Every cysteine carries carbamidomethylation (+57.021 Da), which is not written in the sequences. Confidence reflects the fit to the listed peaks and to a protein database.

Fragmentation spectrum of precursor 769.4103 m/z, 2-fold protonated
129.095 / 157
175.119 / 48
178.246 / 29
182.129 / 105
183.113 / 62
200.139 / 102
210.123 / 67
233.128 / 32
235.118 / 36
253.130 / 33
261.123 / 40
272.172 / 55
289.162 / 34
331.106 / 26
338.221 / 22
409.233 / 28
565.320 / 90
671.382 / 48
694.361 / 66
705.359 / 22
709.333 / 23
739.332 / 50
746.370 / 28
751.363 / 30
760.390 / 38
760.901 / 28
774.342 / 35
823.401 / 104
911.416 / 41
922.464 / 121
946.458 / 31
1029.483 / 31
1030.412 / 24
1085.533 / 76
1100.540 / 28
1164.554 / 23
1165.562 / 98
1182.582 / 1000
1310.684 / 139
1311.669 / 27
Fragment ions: 175.12 -> y1; 200.14 -> a2; 210.12 -> b2-H2O; 233.13 -> int. PY-CO; 235.12 -> int. HP; 261.12 -> int. PY; 272.17 -> y2; 338.22 -> b3-H2O; 409.23 -> y3; 565.32 -> y5; 694.36 -> y6; 760.90 -> precursor-NH3++; 823.40 -> y7; 922.46 -> y8; 1085.53 -> y9; 1165.56 -> y10-NH3; 1182.58 -> y10; 1310.68 -> y11
Candidate sequences: {"QVKPYVEEGVHPR": "99%"}
Modifications: none; Precursor error: +0.8 ppm; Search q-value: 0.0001; Precursor neutral mass: 1536.806 Da

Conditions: Sample conditions: organism: Cuerna striata; material: spermatostyles (pooled from several males); extract: SDS-PAGE gel slice, in-gel tryptic digest; fraction: gel slice 2. Protein cleavage by trypsin. The instrument was Orbitrap Fusion Lumos.